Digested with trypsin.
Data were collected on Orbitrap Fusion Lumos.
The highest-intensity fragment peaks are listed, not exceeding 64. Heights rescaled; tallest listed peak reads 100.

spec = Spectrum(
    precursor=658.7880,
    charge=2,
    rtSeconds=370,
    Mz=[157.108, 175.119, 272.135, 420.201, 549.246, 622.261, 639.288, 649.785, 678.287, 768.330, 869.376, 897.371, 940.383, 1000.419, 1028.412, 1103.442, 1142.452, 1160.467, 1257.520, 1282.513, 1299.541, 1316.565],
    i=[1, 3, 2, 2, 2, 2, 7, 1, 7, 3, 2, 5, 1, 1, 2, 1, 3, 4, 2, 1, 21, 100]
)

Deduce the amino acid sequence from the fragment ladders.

With m/z 658.7880 and charge 2+, the precursor has a neutral mass of 1315.561 Da.

The y ladder begins at 19.018 (water plus a proton) and is read from the C-terminus:
y1 175.119: +156.101 = R
y3 420.201: +245.082 = perhaps M + N (order unknown)
y4 549.246: +129.045 = E
y5 678.287: +129.041 = E
y7 940.383: +262.096 = perhaps D + F, or M + M (order unknown)
y8 1103.442: +163.059 = Y
y9 1160.467: +57.025 = G
Delta mass, final y ion to intact peptide (MH+): 156.10 = R

b series from the N-terminal end, starting value H+ (1.007):
b 639.288: +638.281 = an unresolved gap
b 768.330: +129.042 = E
b 897.371: +129.041 = E
b 1028.412: +131.041 = M
b 1142.452: +114.040 = N
Final b -> MH+ less water: 156.11 = R

Partial sequence: RGY[262.096]EEMNR.

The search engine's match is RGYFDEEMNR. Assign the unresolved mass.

FD weighs 262.095, for the gap of 262.096.
The whole peptide comes to 1315.562 Da, against 1315.561 measured.

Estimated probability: 0.99
Peak annotations: y1-H2O = 157.108, y1 = 175.119, y2-NH3 = 272.135, y3 = 420.201, y4 = 549.246, b5-NH3 = 622.261, b5 = 639.288, precursor-H2O++ = 649.785, y5 = 678.287, b6 = 768.330, a7 = 869.376, b7 = 897.371, y7 = 940.383, a8 = 1000.419, b8 = 1028.412, y8 = 1103.442, b9 = 1142.452, y9 = 1160.467, precursor = 1316.565